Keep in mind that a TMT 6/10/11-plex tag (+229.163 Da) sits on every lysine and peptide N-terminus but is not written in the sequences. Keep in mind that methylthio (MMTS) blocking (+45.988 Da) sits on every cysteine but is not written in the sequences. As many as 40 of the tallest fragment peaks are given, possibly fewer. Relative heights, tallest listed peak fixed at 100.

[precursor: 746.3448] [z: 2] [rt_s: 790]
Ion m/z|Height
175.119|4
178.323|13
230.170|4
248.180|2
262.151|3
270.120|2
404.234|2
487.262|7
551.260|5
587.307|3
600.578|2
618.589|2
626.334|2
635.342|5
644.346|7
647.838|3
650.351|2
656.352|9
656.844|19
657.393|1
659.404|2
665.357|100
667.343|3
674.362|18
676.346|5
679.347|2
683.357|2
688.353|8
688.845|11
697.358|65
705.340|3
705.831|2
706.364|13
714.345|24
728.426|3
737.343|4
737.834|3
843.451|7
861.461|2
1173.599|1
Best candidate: SSVRS[+79.9663]DAAM[+15.9949]SR (high)
Modifications: phosphorylation on S5 and oxidation on M9
Error: -0.1 ppm
Share of listed intensity explained: 35%
Bond coverage: 5 of 10
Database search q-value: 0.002
Protein match: Junctophilin-1 (Jph1, Q9ET80)
Protein's organism: Mus musculus
Precursor neutral mass: 1490.675 Da
Stretches of unproven order: S1-S2, V3-R4, S5-D6, A7-M9
Fragment matches: 175.119 [y1] | 262.151 [y2] | 551.260 [y5] | 404.234 [b2] | 659.404 [b4] | 487.262 [y5-CH4SO] | 728.426 [b5-H3PO4] | 843.451 [b6-H3PO4] | 697.358 [prec-H3PO4^2] | 714.345 [prec-CH4SO^2] | 737.343 [prec-H2O^2] | 737.834 [prec-NH3^2] | 230.170 [cleaved tag]

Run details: Origin (species): Mus musculus. Recorded for this sample: strain: C57BL/6J; material: quadriceps muscle; extract: TiO2 phosphopeptide enrichment (acetyl-lysine flow-through); sex: female; mixed groups: young, aged, aged + Corylin, pooled reference. Proteolysis was carried out with trypsin. Tandem mass spectra were obtained on Orbitrap Fusion Lumos.